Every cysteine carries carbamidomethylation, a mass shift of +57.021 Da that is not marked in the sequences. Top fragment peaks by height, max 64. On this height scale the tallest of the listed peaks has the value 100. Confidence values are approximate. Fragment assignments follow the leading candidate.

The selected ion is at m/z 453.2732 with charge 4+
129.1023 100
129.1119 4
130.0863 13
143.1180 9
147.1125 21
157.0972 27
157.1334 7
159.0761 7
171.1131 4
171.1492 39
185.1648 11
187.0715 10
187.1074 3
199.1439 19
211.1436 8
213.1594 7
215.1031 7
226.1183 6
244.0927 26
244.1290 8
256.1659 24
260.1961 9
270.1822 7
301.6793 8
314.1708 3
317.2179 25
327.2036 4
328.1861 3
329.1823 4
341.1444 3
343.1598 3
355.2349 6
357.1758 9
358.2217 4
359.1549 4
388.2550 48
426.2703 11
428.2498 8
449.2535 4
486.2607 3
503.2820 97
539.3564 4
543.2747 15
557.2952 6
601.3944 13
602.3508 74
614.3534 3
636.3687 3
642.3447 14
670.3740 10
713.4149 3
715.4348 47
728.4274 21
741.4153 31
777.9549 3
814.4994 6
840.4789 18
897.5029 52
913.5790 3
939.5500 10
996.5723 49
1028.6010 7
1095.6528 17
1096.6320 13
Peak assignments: 147.1125 y(1) | 260.1961 y(2) | 317.2179 y(3) | 388.2550 y(4) | 503.2820 y(5) | 602.3508 y(6) | 301.6793 y(6) 2+ | 715.4348 y(7) | 358.2217 y(7) 2+ | 814.4994 y(8) | 913.5790 y(9) | 1028.6010 y(10) | 636.3687 y(12) 2+ | 728.4274 y(14) 2+ | 777.9549 y(15) 2+ | 157.0972 b(2) | 256.1659 b(3) | 355.2349 b(4) | 426.2703 b(5) | 539.3564 b(6) | 897.5029 b(9) | 449.2535 b(9) 2+ | 996.5723 b(10) | 1095.6528 b(11) | 130.0863 y(1)-NH3 | 486.2607 y(5)-NH3 | 129.1023 a(2) | 143.1180 int(VA-CO) | 159.0761 int(DA-CO) | 171.1131 int(VA) | 171.1492 int(VV-CO) | 185.1648 int(VL-CO) | 187.0715 int(DA) | 187.1074 int(DV-CO) | 199.1439 int(VV) | 213.1594 int(VL) | 215.1031 int(DV) | 244.0927 int(DAG) | 244.1290 int(DK) | 270.1822 int(VVA) | 314.1708 int(DVV) | 328.1861 int(LVD) | 343.1598 int(VDAG) | 357.1758 int(DAGL) | 359.1549 int(DKD) | 428.2498 int(AIDK)
Peptide: GVVVAIDKDVVLVDAGLK - 99%
Molecular formula: C82H144N20O25; Calculated monoisotopic mass: 1809.0612 Da; Error: +1.4 ppm; Cleavages seen: 15 of 17; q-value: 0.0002; Residues whose order the peaks leave open: G1-V2, D7-K8

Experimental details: Experimental condition: method: data-dependent acquisition. The digesting enzyme was trypsin. These are HCD spectra.